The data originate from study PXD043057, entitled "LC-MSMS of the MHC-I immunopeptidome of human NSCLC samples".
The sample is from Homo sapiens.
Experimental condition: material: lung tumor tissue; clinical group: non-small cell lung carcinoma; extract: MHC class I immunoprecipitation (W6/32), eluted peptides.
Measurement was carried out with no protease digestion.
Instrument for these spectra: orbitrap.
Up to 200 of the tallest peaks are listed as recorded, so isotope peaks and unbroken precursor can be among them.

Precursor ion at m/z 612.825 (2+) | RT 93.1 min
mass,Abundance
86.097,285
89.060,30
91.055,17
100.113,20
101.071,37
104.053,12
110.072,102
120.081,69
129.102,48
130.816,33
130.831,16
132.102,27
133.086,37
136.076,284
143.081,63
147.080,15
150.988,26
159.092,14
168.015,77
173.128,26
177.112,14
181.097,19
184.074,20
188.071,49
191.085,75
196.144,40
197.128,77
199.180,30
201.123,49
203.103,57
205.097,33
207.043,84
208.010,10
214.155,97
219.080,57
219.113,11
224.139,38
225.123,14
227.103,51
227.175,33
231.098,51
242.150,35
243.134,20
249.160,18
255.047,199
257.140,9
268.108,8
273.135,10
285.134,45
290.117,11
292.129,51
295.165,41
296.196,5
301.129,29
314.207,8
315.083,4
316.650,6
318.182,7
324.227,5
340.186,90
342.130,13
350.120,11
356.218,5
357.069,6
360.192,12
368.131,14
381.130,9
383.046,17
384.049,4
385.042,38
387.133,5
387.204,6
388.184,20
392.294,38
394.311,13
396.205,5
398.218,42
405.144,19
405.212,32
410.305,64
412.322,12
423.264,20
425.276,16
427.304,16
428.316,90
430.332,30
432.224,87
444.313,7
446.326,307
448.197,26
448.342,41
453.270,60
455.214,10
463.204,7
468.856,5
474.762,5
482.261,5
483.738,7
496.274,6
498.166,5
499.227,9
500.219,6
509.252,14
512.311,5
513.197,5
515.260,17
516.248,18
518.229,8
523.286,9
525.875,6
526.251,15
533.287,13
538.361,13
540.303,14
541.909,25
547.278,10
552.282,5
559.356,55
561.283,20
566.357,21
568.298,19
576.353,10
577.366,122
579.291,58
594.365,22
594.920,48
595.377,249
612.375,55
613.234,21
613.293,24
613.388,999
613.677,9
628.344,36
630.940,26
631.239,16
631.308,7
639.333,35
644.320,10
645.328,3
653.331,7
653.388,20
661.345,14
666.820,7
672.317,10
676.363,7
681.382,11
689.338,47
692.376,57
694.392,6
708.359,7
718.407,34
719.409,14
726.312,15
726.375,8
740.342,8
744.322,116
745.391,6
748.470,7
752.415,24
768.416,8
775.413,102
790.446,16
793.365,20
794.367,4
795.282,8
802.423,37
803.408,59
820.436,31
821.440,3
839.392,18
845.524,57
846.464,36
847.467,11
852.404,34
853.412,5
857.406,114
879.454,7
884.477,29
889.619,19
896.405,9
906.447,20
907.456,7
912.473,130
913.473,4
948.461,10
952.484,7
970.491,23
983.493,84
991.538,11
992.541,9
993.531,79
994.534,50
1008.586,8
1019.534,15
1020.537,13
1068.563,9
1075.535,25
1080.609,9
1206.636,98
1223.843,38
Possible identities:
1. QLYQLFHYL (99%)
PTMs: none
Elemental formula: C61H85N13O14
Bond coverage: 7 of 8
Neutral mass: 1223.635 Da
Order taken from the database: Q1-L2
Peaks accounted for: 86.10 is Imm-L/I, 136.08 is Imm-Y, 912.47 is b7-H2O, 110.07 is Imm-H, 775.41 is b6-H2O, 214.16 is a2, 432.22 is y3, 983.49 is y7, 120.08 is Imm-F, 803.41 is y6-NH3, 579.29 is y4, 692.38 is y5, 398.22 is int LFH, 295.17 is y2, 224.14 is b2-H2O, 101.07 is a1, 628.34 is b5-H2O, 242.15 is b2, 405.21 is b3, 820.44 is y6, 132.10 is y1, 448.20 is int FHY, 1075.54 is b8-H2O, 561.28 is y4-H2O, 388.18 is b3-NH3, 516.25 is b4-NH3, 515.26 is b4-H2O, 225.12 is b2-NH3, 547.28 is b8++, 483.74 is y7-NH3++, 387.20 is b3-H2O, 552.28 is int YQLF, 913.47 is b7-H2O isotope, 821.44 is y6 isotope